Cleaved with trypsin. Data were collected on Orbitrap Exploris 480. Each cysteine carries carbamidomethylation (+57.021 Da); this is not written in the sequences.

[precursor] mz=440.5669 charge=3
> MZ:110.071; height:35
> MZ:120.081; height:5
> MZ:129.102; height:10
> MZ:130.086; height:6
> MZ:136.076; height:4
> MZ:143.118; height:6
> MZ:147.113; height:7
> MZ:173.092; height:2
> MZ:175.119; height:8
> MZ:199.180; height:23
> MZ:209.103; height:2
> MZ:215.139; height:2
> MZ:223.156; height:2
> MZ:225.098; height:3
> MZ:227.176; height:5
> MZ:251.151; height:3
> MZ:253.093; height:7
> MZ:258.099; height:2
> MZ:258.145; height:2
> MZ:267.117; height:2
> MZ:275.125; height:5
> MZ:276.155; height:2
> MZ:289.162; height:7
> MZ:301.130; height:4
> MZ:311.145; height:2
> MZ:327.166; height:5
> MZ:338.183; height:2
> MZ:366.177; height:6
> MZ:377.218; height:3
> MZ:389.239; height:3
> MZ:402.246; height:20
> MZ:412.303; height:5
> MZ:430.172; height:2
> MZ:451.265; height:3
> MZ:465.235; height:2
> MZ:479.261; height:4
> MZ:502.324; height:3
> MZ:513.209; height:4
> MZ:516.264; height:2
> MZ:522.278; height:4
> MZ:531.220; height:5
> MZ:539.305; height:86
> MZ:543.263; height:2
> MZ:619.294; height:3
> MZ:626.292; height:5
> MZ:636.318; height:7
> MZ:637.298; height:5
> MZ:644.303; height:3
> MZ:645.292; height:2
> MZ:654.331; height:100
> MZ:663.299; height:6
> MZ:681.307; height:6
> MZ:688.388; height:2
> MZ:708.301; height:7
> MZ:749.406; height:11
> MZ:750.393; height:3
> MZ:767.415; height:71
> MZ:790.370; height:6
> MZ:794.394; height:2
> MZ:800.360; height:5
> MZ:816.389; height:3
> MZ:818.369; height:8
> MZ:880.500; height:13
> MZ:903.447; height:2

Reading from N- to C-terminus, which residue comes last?
Lysine, written K.

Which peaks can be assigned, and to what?
y1+ = 147.113, y2+ = 276.155, y3+ = 389.239, y4+ = 502.324, b2+ = 275.125, b6+ = 681.307, b7+ = 818.369, y1-H2O+ = 129.102, y1-NH3+ = 130.086, y2-H2O+ = 258.145, b6-H2O+ = 663.299, b7-H2O+ = 800.360, a7+ = 790.370, imm(H) = 110.071, imm(F) = 120.081

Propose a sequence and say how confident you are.
HHAFTSHILEK
Conf.: 0.99